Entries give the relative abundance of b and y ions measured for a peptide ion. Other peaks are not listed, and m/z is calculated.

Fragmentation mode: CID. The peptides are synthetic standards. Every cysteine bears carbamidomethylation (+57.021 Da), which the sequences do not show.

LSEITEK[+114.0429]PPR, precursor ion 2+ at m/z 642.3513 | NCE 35
201.12	2	b2
272.17	3	y2
330.17	14	b3
369.22	100	y3
370.71	10	y5^2
421.23	3	y6^2
443.25	9	b4
477.77	5	y7^2
542.29	16	y8^2
544.30	5	b5
585.81	17	y9^2
611.36	44	y4
673.34	10	b6
740.40	29	y5
841.45	66	y6
915.48	75	b7
954.54	13	y7
1012.53	2	b8
1083.58	3	y8

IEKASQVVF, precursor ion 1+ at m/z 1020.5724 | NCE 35
371.23	2	b3
442.27	4	b4
529.30	4	b5
650.35	3	y6
657.36	14	b6
756.43	62	b7
778.45	13	y7
855.49	100	b8

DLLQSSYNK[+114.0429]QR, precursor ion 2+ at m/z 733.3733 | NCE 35
229.12	14	b2
303.18	12	y2
342.20	16	b3
411.71	1	y5^2
455.23	1	y6^2
470.26	8	b4
498.75	4	y7^2
545.32	32	y3
557.29	10	b5
562.78	17	y8^2
619.32	48	y9^2
644.33	4	b6
659.36	38	y4
807.39	2	b7
822.42	40	y5
909.45	54	y6
921.43	3	b8
996.49	100	y7
1124.54	28	y8
1163.57	7	b9
1237.63	3	y9
1291.63	5	b10